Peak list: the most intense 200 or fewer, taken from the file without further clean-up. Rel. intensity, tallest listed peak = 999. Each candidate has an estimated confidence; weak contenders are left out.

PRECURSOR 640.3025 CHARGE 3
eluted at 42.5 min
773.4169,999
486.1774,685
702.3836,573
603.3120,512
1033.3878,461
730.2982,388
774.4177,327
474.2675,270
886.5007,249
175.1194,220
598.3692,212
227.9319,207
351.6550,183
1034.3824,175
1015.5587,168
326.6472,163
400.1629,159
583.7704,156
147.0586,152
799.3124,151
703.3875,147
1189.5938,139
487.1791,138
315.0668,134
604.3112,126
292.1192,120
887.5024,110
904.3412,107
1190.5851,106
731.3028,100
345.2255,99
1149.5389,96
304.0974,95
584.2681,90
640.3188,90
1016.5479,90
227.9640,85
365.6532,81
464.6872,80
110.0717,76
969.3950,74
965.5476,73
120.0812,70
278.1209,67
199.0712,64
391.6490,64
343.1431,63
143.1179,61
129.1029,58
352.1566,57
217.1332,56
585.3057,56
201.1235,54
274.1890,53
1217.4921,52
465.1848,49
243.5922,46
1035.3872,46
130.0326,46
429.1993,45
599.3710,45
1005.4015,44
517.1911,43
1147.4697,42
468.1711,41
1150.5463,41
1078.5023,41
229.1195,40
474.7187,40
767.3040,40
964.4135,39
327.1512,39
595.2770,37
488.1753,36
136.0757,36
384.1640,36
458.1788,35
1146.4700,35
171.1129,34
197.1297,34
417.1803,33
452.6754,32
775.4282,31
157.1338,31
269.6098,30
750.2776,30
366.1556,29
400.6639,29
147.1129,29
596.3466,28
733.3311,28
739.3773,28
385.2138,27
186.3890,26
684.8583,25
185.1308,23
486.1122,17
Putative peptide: HSM(+15.99)NPFC(+71.04)EIAVEEAVR
How sure: 0.90
Mass error: +7.5 ppm
Explained intensity: 65%
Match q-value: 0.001
Order taken from the database: H1-N4
Fragment ions:
H immonium 110.07
F immonium 120.08
internal AV-28 143.12
internal IA-28 157.13
internal AV 171.11
y1 175.12
internal IA 185.13
internal VE-28 201.12
internal VE 229.12
b4^2+ 243.59
y2 274.19
b5^2+ 292.12
internal C(+71.04)E 304.10
y3 345.23
b6^2+ 365.65
b6^2+ 13C 366.16
internal C(+71.04)EI 417.18
internal AVEE 429.20
b7^2+ 452.68
a4 458.18
b4-18 468.17
y4 474.27
b4 486.18
b4 13C 487.18
y5-18 585.31
y5 603.31
y5 13C 604.31
y6 702.38
y6 13C 703.39
b6 730.30
b6 13C 731.30
y7 773.42
y7 13C 774.42
y7 13C2 775.43
y8 886.50
y8 13C 887.50
b7 904.34
b8-64 969.40
b8 1033.39
b8 13C 1034.38
b8 13C2 1035.39
b9 1146.47
b9 13C 1147.47
y10 1189.59

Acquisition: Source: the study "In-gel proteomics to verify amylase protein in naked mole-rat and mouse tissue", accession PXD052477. Species in the dataset: Mus musculus and Heterocephalus glaber. Recorded for this sample: extract: in-gel tryptic digest. Protein digestion was performed with trypsin. Acquisition details: instrument Orbitrap Exploris 480, fragmentation HCD.